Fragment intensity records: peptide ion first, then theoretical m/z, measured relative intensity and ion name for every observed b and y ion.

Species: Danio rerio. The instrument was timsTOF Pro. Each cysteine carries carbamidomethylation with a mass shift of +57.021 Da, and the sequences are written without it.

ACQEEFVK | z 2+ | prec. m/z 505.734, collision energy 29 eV
232.075	14	b2
246.181	8	y2
360.134	8	b3
393.250	26	y3
489.176	17	b4
522.292	24	y4
618.219	11	b5
651.335	86	y5
765.287	6	b6
779.393	100	y6
864.356	5	b7
939.424	23	y7

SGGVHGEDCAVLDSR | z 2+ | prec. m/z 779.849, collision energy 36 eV
262.151	62	y2
377.178	82	y3
438.210	64	b5
490.262	31	y4
495.231	56	b6
589.330	66	y5
624.274	21	b7
739.301	61	b8
820.398	36	y7
935.425	69	y8
970.368	100	b10
1064.468	31	y9
1069.437	15	b11
1121.489	36	y10
1258.548	34	y11
1297.548	30	b13

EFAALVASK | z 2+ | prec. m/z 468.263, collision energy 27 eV
234.145	16	y2
277.118	28	b2
305.182	100	y3
348.155	15	b3
404.250	67	y4
517.334	74	y5
532.277	12	b5
588.372	53	y6
659.409	88	y7
806.477	18	y8

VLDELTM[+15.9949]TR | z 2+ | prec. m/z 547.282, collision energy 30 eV
276.167	23	y2
328.187	21	b3
423.202	30	y3
457.229	25	b4
524.250	68	y4
570.313	15	b5
637.334	59	y5
671.361	28	b6
766.376	39	y6
818.396	40	b7
881.403	100	y7
919.444	6	b8
994.487	27	y8

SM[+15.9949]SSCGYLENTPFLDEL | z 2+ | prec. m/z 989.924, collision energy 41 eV
261.145	78	y2
376.171	78	y3
409.139	19	b4
489.255	28	y4
569.169	48	b5
626.191	59	b6
636.324	39	y5
733.377	100	y6
789.254	74	b7
834.424	50	y7
902.338	37	b8
948.467	19	y8
1031.381	43	b9
1077.510	76	y9
1190.594	20	y10
1246.471	46	b11

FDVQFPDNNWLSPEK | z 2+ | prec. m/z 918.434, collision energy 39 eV
276.155	53	y2
362.171	66	b3
373.208	100	y3
460.240	38	y4
490.230	53	b4
573.324	38	y5
637.298	37	b5
734.351	53	b6
759.404	10	y6
849.378	20	b7
873.446	34	y7
987.489	38	y8
1077.464	34	b9
1102.516	61	y9
1199.569	30	y10
1263.543	11	b10
1346.638	21	y11
1376.627	9	b11
1474.696	63	y12

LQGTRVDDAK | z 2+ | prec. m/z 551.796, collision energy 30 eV
218.150	30	y2
299.171	34	b3
333.177	42	y3
448.204	16	y4
547.272	25	y5
556.320	33	b5
655.389	19	b6
703.373	7	y6
770.416	43	b7
804.421	13	y7
861.442	81	y8
885.442	43	b8
956.480	35	b9
989.501	100	y9

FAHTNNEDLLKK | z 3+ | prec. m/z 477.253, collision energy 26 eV
229.113	16	b4^2
275.208	5	y2
308.705	19	y5^2
343.156	33	b6^2
356.172	16	b3
373.226	23	y6^2
388.292	100	y3
407.678	31	b7^2
430.248	28	y7^2
457.219	29	b4
465.191	20	b8^2
487.269	24	y8^2
501.376	33	y4
537.793	15	y9^2
571.262	25	b5
578.275	6	b10^2
606.323	11	y10^2
616.403	66	y5
641.841	20	y11^2
642.323	5	b11^2
685.305	24	b6
745.445	19	y6
814.348	11	b7
859.488	19	y7
929.375	12	b8
973.531	26	y8
1042.459	24	b9
1074.579	23	y9

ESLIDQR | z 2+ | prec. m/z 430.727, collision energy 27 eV
303.178	46	y2
330.166	27	b3
418.204	100	y3
531.289	24	y4
644.373	29	y5
731.405	12	y6

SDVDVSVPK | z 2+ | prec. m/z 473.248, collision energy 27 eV
244.166	33	y2
302.135	16	b3
343.234	26	y3
417.162	18	b4
430.266	36	y4
516.230	34	b5
529.334	100	y5
644.361	77	y6
702.330	15	b7
743.430	31	y7
858.457	24	y8

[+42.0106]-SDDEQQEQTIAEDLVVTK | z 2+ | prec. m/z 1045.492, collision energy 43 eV
245.077	36	b2
248.160	29	y2
347.229	100	y3
360.104	40	b3
446.297	33	y4
489.146	58	b4
559.381	11	y5
617.205	20	b5
674.408	32	y6
745.263	49	b6
803.451	31	y7
874.306	37	b7
874.488	51	y8
987.572	16	y9
1002.365	7	b8
1088.620	7	y10
1103.412	12	b9
1216.496	5	b10
1216.678	17	y11
1287.534	31	b11
1345.721	13	y12
1644.687	7	b14

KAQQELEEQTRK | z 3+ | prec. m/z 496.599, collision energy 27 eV
266.664	15	y4^2
303.214	12	y2
328.198	30	b3
349.695	27	b6^2
395.706	33	y6^2
404.262	37	y3
414.217	13	b7^2
452.248	24	y7^2
456.257	63	b4
516.770	18	y8^2
532.320	62	y4
580.799	4	y9^2
585.299	100	b5
644.828	29	y10^2
661.363	94	y5
671.341	13	b11^2
680.347	12	y11^2
698.383	40	b6
790.405	43	y6
827.426	5	b7
903.489	23	y7
956.468	12	b8
1032.532	13	y8
1160.591	16	y9

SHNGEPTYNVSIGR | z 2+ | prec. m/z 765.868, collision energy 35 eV
225.098	23	b2
339.141	23	b3
345.224	5	y3
396.163	27	b4
432.257	20	y4
525.205	100	b5
531.325	10	y5
622.258	4	b6
645.368	17	y6
723.306	20	b7
808.431	8	y7
909.479	24	y8
1006.532	35	y9
1099.480	5	b10
1135.574	4	y10
1192.596	15	y11
1306.639	11	y12
1356.618	8	b13